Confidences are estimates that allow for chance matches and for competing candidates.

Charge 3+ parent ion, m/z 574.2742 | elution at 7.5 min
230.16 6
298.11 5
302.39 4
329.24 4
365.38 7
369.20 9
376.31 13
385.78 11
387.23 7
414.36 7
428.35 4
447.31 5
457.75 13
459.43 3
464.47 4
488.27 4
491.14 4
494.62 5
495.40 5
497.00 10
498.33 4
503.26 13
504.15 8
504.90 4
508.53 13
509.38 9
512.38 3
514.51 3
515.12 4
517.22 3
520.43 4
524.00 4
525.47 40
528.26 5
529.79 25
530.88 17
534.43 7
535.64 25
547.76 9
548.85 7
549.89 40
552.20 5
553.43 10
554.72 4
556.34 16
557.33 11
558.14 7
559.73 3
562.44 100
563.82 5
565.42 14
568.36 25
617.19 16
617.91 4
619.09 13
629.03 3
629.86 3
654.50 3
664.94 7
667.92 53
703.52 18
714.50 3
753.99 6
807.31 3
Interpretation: [Acetyl]-ATTATM[Oxidation]ATSGS[Phospho]ARK[TMT6plex]
Posterior probability: 95%
Not ruled out: none
Modified residues: acetylation on the N-terminus, oxidation on M6, phosphorylation on S11 and a TMT 6/10/11-plex tag on K14
Elemental formula: C63[13C]4H119N19[15N]O28PS
Intensity explained: 27%
Bonds covered: 8 of 13
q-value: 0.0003
Species: Homo sapiens
Measured neutral mass: 1719.801 Da
Residues the ladder does not order: A1-T2, M6-A7, S9-G10, S11-R13
Explained peaks: b4-H2O = 369.20, y1 = 376.31, y4 2+ = 385.78, b4 = 387.23, y6 2+ = 457.75, b5 = 488.27, y12 3+ = 503.26, y7 2+ = 508.53, b6-H2O or y9 2+ = 617.19, y10-H3PO4 2+ = 619.09, y10 2+ = 667.92, y11 2+ = 703.52, y12 2+ = 753.99, b8 = 807.31

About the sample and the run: The sample was sourced from Homo sapiens. Experimental condition: strain: HEK293T; material: cells; extract: phosphopeptide enrichment (Fe-NTA); fraction: 4. Protein digestion was performed with trypsin. Acquisition: CID on Orbitrap Fusion Lumos. Fragments were measured at unit resolution, so match them within 0.5 m/z.